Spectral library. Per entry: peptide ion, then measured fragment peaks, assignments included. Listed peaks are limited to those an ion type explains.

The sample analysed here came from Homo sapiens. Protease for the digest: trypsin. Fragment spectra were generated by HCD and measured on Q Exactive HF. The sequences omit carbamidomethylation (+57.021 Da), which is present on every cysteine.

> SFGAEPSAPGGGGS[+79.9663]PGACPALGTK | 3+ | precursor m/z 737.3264
[
120.081  48 <imm F>
129.066  61 <GA internal>
129.103  42 <y(1)-H2O>
147.113  38 <y(1)>
169.097  35 <AP internal>
201.087  29 <AE internal>
201.124  71 <y(4)-NH3^2>
207.113  286 <a(2)>
235.108  127 <b(2)>
238.119  65 <PSA-H2O internal>
248.161  25 <y(2)>
256.130  64 <PSA internal>
258.109  68 <GAE internal>
292.130  249 <b(3)>
305.182  172 <y(3)>
335.172  52 <a(4)>
345.156  30 <b(4)-H2O>
363.167  124 <b(4)>
405.177  24 <FGAE internal>
418.267  59 <y(4)>
464.214  52 <a(5)>
474.199  110 <b(5)-H2O>
486.254  247 <y(10)^2>
492.209  177 <b(5)>
549.275  32 <y(12)-H3PO4^2>
586.357  192 <y(6)>
683.334  999 <y(16)-H3PO4^2>
718.852  128 <y(17)-H3PO4^2>
729.322  73 <b(8)-H2O>
732.323  271 <y(16)^2>
746.388  147 <y(7)>
747.332  144 <b(8)>
767.840  37 <y(17)^2>
810.895  789 <y(19)-H3PO4^2>
817.425  50 <y(8)>
859.883  114 <y(19)^2>
874.447  95 <y(9)>
875.411  55 <y(20)-H3PO4^2>
939.447  35 <y(22)-H3PO4^2>
971.501  128 <y(10)>
1141.495  51 <b(14)-H3PO4>
1154.562  32 <y(13)-H3PO4>
1268.610  39 <y(15)-H3PO4>
1365.661  136 <y(16)-H3PO4>
]
P(correct): 99%